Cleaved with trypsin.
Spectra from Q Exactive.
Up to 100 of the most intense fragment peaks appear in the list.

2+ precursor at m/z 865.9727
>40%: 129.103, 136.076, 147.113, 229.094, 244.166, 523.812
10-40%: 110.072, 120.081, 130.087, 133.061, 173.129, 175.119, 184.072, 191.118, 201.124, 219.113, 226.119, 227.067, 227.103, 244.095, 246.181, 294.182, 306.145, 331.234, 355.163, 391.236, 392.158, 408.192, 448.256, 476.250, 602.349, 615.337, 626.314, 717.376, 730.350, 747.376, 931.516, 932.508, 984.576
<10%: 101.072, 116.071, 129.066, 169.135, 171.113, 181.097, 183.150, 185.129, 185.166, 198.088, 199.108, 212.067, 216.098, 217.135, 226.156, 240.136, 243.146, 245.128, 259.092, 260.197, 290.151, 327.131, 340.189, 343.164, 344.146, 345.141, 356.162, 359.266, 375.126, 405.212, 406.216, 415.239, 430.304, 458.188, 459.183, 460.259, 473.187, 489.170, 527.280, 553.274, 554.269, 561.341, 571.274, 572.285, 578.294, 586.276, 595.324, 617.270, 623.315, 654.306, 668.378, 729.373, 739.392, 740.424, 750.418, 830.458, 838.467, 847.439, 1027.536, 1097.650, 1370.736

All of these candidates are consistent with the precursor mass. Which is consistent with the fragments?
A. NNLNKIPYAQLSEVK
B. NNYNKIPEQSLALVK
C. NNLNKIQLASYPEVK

Answer: B

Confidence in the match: 99%
Marked peaks: 129.103 y_1-H2O+, 147.113 y_1+, 136.076 imm Y, 229.094 b_2+, 984.576 y_9+, 130.087 y_1-NH3+, 355.163 int. PEQ, 747.376 b_6+, 626.314 int. PEQSLA, 392.158 b_3+, 730.350 b_6-NH3+, 246.181 y_2+, 101.072 imm Q, 617.270 b_5-NH3+, 729.373 b_6-H2O+, 327.131 int. EQS-H2O, 212.067 b_2-NH3+, 586.276 b_10-NH3++, 345.141 int. EQS, 359.266 y_3+, 430.304 y_4+, 340.189 int. IPE, 489.170 b_4-NH3+, 375.126 b_3-NH3+, 1097.650 y_10+